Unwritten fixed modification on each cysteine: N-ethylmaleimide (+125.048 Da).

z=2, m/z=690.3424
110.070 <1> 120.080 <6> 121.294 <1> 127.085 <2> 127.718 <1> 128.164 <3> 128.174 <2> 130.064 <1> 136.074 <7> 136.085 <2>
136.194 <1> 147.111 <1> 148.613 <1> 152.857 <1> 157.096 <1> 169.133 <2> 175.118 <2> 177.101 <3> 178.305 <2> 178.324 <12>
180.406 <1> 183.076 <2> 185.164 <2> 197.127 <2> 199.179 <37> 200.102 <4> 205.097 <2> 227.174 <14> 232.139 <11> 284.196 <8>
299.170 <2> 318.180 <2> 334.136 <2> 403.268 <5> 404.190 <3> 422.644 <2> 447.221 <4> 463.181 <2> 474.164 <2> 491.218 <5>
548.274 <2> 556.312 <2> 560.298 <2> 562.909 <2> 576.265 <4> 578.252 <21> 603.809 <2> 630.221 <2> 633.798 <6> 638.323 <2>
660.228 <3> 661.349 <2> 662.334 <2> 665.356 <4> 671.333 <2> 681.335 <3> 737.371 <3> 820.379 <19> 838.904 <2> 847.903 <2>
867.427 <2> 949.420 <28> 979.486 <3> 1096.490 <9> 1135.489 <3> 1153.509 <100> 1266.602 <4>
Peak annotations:
120.080	imm F
175.118	y1
177.101	internal GF-CO
199.179	a2
205.097	internal GF
227.174	b2
232.139	y2
284.196	b3
318.180	internal IGF
334.136	internal GFE
404.190	y4
447.221	internal IGFE
463.181	internal GFEE
491.218	y5
560.298	b5
578.252	y6
633.798	y12++
671.333	b6-H2O
681.335	parent-H2O++
820.379	y8
949.420	y9
1096.490	y10
1135.489	y11-H2O
1153.509	y11
1266.602	y12
Possible sequences:
- IIGFEELSSGDGR	0.75
- ILGFEELSSGDGR	0.20
I/L variants: identical fragment masses.
Observed mass: 1378.670 Da

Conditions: The study covers Yarrowia lipolytica and Rhodotorula toruloides. The sample: strain: IFO0880; material: cells; method: label-free data-dependent acquisition, Orbitrap Fusion Lumos. Digestion enzyme: trypsin. Dissociation method: HCD.